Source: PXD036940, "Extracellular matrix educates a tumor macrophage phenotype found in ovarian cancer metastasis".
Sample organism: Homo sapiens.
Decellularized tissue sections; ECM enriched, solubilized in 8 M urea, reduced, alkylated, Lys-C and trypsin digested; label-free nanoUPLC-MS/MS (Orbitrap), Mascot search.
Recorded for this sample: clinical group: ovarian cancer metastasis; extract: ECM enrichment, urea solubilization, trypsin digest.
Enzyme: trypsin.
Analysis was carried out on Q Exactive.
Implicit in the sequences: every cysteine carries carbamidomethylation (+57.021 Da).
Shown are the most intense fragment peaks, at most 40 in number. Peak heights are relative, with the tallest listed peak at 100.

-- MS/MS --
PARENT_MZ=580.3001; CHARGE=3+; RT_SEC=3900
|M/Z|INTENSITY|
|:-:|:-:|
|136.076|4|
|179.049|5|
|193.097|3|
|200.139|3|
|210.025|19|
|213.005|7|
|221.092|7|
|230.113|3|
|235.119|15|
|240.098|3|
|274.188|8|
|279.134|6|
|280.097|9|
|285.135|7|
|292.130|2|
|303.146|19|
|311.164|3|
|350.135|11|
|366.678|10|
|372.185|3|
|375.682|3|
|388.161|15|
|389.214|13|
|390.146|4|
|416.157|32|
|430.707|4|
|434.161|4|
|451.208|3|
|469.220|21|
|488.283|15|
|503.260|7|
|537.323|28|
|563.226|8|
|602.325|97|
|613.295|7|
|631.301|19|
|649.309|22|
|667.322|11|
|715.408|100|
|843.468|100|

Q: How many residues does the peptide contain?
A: Its length is 15 residues.

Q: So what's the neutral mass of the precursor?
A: Computed: 1737.878 Da. Method: (m/z − 1.00728) × 3.

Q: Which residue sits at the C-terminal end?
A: Residue: valine (V).

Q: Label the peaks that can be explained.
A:
m/z 274.188: y2
m/z 389.214: y3
m/z 488.283: y4
m/z 602.325: y5
m/z 715.408: y6
m/z 843.468: y7
m/z 235.119: b2
m/z 469.220: b4
m/z 667.322: b6
m/z 372.185: y3-NH3
m/z 451.208: b4-H2O
m/z 649.309: b6-H2O
m/z 375.682: b7-H2O 2+
m/z 230.113: int. TQ

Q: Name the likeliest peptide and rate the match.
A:
- HPSFPTTQQLNVDRV | 99%